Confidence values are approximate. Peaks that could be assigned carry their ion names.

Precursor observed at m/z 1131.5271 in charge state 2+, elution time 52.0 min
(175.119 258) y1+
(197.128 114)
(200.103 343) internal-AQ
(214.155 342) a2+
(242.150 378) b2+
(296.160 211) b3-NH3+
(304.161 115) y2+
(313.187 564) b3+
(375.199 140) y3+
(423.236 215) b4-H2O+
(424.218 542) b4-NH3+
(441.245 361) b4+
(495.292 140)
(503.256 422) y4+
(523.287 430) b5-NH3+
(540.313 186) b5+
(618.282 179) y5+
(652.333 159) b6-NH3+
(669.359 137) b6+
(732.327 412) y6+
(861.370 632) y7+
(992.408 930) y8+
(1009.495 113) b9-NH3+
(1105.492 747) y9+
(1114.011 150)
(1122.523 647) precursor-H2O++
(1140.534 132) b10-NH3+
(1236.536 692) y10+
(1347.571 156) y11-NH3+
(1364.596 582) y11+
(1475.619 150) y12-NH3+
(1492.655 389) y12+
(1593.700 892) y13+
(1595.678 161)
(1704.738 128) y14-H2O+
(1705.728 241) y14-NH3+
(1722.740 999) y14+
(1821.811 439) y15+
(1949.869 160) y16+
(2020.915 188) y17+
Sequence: QLAQVETQQMLMENDQAER
Match probability: 99%
Modified residues: none | Elemental formula: C91H152N28O35S2 | Calculated mass: 2261.0416 Da | Matched intensity: 96% | Bond coverage: 17 of 18 | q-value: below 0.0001 | Protein's organism: Paracoccus denitrificans | Precursor neutral mass: 2261.040 Da

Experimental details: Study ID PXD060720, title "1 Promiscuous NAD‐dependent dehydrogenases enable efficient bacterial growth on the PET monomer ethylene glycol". Biological source: Paracoccus denitrificans SD1. Conditions of this sample: material: cells. The protein sample was treated with trypsin for digestion. Acquired on Orbitrap Exploris 480 with HCD.